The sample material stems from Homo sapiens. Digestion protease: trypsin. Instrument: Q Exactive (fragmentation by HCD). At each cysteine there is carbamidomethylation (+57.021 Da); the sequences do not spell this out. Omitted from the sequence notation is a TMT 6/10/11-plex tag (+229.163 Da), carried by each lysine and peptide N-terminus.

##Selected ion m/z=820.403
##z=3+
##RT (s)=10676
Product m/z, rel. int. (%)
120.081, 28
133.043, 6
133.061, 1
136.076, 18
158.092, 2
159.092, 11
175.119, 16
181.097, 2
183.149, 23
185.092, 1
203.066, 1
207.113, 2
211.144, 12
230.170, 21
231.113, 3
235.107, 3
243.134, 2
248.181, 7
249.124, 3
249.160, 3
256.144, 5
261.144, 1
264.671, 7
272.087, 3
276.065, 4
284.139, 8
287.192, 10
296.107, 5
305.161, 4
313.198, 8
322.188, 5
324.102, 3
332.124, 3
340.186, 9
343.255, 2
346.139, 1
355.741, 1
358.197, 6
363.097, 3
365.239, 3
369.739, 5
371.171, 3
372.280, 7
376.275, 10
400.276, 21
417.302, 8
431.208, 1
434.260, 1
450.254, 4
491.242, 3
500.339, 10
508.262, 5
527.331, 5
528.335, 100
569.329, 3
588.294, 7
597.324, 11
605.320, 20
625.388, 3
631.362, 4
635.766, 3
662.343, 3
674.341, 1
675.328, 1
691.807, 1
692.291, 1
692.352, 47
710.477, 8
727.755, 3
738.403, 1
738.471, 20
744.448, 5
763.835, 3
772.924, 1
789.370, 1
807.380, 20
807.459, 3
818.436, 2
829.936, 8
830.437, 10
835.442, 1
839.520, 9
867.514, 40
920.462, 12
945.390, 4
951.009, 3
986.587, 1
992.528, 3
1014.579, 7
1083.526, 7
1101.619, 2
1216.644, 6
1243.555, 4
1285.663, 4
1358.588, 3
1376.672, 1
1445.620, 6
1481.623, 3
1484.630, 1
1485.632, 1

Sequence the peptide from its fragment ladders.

Precursor record: m/z 820.403 | charge 3+ | neutral mass 2458.187 Da.

From the C-terminus, the y series, with water plus one proton (19.018) as its origin:
y1 175.119: +156.101 = R
y2 322.188: +147.069 = F
y3 508.262: +186.074 = W
y4 605.320: +97.058 = P
y5 692.352: +87.032 = S
y6 807.380: +115.028 = D
y7 920.462: +113.082 = L/I
y8 1083.526: +163.064 = Y
y9 1243.555: +160.029 = C(+57.02)
y10 1358.588: +115.033 = D
y11 1445.620: +87.032 = S
Subtract the last y ion from the whole peptide (MH+): 1013.57 = an open gap

b ions, from the N-terminus, starting at a proton (1.007):
b1 287.192: +286.185 = G with the terminal +229.16
b2 400.276: +113.084 = L/I
b3 528.335: +128.059 = Q
b4 625.388: +97.053 = P
b5 738.471: +113.083 = L/I
b6 867.514: +129.043 = E
b7 1014.579: +147.065 = F
b8 1101.619: +87.040 = S
b9 1216.644: +115.025 = D
b10 1376.672: +160.028 = C(+57.02)

The matched peptide is GLQPLEFSDCYLDSPWFR, calculated mass 2458.183 Da. Note that the steps do not separate L from I.

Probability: 99%
Assignments: 528.335 [b3] | 692.352 [y5] | 867.514 [b6] | 120.081 [imm(F)] | 183.149 [int PL-CO] | 400.276 [b2] | 230.170 [cleaved tag] | 738.471 [b5] | 807.380 [y6] | 605.320 [y4] | 136.076 [imm(Y)] | 175.119 [y1] | 920.462 [y7] | 211.144 [int PL] | 159.092 [imm(W)] | 287.192 [b1] | 500.339 [a3] | 340.186 [int PLE] | 839.520 [a6] | 710.477 [a5] | 284.139 [int PW] | 1014.579 [b7] | 1083.526 [y8] | 588.294 [y4-NH3] | 372.280 [a2] | 1216.644 [b9] | 1445.620 [y11] | 133.043 [imm(C(cam))] | 256.144 [int PW-CO] | 296.107 [int CY-CO] | 322.188 [y2] | 508.262 [y3] | 1243.555 [y9] | 276.065 [int DC] | 305.161 [y2-NH3] | 1358.588 [y10] | 371.171 [int SPW] | 491.242 [y3-NH3] | 324.102 [int CY] | 363.097 [int SDC] | 625.388 [b4] | 235.107 [int FS] | 1101.619 [b8] | 243.134 [int LE] | 158.092 [y1-NH3] | 207.113 [int FS-CO] | 675.328 [y5-NH3] | 986.587 [a7] | 185.092 [int SP] | 431.208 [int PWF] | 674.341 [y5-H2O] | 1376.672 [b10] | 203.066 [int SD] | 789.370 [y6-H2O]